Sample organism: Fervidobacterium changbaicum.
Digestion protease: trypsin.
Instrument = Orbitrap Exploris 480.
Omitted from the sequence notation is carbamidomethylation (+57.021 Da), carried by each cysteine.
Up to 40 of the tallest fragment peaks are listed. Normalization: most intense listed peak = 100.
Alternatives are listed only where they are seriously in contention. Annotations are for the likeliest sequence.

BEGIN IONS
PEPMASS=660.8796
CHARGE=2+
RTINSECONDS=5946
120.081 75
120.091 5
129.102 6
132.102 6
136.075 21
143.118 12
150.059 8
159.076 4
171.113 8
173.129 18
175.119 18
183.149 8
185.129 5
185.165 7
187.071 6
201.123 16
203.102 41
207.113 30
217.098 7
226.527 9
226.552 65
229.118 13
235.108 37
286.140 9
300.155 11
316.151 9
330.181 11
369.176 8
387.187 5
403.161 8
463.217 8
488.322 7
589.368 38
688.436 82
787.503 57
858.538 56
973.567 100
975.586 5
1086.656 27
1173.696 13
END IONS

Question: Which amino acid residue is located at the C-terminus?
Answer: R = arginine.

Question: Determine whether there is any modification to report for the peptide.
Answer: No, nothing to report.

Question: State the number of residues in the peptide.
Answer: 12 amino acid residues.

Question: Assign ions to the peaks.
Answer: 175.12 (y1) | 488.32 (y4) | 589.37 (y5) | 688.44 (y6) | 787.50 (y7) | 858.54 (y8) | 973.57 (y9) | 1086.66 (y10) | 1173.70 (y11) | 235.11 (b2) | 463.22 (b4) | 217.10 (b2-H2O) | 330.18 (b3-H2O) | 207.11 (a2) | 143.12 (int. AV-CO) | 159.08 (int. DA-CO) | 171.11 (int. AV) | 173.13 (int. SI-CO) | 187.07 (int. DA) | 201.12 (int. SI) | 229.12 (int. ID) | 286.14 (int. DAV) | 300.16 (int. IDA) | 316.15 (int. SID) | 387.19 (int. SIDA) | 120.08 (immonium F)

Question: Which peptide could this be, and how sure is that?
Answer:
1. FSIDAVVTSLIR (prob. 0.99)

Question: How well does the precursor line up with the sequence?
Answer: Calculation gives m/z 660.8797, hence an error of -0.2 ppm.

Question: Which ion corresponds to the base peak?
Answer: m/z 973.567 is identified as y9, representing the last 9 residues (DAVVTSLIR), charge 1+.

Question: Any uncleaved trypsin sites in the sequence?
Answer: There are none.

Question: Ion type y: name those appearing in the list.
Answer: y1, y4, y5, y6, y7, y8, y9, y10 and y11.